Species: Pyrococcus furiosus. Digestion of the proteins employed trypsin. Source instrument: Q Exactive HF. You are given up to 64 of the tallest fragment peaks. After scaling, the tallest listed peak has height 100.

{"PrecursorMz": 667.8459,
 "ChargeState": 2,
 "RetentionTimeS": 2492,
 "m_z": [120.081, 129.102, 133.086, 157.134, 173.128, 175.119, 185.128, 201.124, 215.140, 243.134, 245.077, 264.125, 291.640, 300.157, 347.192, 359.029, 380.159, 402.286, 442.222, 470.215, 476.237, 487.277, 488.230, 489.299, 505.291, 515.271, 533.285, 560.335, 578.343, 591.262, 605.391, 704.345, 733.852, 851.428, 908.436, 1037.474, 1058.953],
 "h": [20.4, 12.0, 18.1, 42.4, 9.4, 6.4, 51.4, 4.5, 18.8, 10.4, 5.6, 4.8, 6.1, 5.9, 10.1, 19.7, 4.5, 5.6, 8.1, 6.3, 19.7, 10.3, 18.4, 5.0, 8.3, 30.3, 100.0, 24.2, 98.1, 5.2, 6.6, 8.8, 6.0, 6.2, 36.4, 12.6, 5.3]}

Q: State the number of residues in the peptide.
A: Its length is 12 residues.

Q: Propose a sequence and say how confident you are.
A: LALEGFIDEAEK, probability 0.99

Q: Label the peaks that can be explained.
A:
- F immonium, 120.081
- y(1)-18, 129.102
- a(2), 157.134
- b(2), 185.128
- internal-LEG, 300.157
- y(3), 347.192
- y(4), 476.237
- y(5), 591.262
- y(6), 704.345
- y(8), 908.436
- y(9), 1037.474

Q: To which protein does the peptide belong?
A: Argininosuccinate synthase (argG, Q8U484), residues 316 to 327.

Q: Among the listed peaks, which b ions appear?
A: b2.